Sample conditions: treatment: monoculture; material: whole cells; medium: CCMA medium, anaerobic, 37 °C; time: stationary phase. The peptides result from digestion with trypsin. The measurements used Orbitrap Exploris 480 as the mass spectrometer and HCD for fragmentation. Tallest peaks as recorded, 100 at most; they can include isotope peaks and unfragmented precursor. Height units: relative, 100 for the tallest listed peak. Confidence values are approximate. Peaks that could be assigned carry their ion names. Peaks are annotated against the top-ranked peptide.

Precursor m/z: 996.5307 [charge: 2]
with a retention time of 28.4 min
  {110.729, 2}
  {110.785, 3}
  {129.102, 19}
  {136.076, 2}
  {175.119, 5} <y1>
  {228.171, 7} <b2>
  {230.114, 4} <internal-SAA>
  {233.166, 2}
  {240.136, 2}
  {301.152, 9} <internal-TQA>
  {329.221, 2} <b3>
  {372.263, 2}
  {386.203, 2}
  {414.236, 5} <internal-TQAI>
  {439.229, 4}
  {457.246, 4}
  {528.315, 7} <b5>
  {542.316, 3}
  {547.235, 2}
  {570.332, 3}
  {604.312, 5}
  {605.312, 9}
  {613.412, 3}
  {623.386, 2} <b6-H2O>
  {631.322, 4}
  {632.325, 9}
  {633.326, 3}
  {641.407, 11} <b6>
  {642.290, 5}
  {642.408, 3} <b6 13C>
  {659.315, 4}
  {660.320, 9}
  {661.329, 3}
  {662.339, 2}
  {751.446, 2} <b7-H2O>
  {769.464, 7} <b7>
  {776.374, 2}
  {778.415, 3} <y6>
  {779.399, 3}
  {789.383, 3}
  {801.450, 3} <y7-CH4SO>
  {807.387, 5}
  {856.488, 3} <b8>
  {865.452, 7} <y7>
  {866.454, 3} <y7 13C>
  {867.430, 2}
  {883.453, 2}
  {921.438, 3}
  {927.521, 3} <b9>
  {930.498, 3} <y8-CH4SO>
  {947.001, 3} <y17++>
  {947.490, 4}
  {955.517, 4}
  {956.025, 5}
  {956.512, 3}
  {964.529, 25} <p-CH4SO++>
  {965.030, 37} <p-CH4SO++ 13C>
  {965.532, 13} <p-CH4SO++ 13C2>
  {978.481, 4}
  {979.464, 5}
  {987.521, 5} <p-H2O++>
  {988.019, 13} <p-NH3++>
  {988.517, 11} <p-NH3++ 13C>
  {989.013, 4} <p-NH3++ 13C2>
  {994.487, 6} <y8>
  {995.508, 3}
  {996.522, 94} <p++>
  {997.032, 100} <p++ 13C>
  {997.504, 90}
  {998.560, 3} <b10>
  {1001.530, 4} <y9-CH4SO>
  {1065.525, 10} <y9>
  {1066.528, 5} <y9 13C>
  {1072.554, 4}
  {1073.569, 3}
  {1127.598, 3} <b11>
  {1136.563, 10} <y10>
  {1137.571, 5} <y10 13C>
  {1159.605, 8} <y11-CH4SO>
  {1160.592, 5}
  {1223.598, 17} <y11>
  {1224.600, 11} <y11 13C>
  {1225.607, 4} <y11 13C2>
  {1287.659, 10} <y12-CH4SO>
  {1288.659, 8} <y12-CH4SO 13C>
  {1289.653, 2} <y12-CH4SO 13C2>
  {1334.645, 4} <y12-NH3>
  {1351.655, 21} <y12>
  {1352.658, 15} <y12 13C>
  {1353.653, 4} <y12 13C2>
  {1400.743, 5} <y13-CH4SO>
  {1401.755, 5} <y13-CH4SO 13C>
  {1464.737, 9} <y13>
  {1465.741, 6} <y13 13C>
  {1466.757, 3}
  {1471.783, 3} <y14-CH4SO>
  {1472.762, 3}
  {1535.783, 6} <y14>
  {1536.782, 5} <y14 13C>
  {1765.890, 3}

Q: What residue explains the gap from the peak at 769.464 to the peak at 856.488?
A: Gap 87.024: serine (S), residue mass 87.032.

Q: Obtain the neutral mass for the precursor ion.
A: 1991.047 Da, obtained as 2 × (m/z − 1.00728).

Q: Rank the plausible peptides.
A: VKTQAIQSAAESTEM[Oxidation]LLR (very high)

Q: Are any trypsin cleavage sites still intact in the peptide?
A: 1: after K2.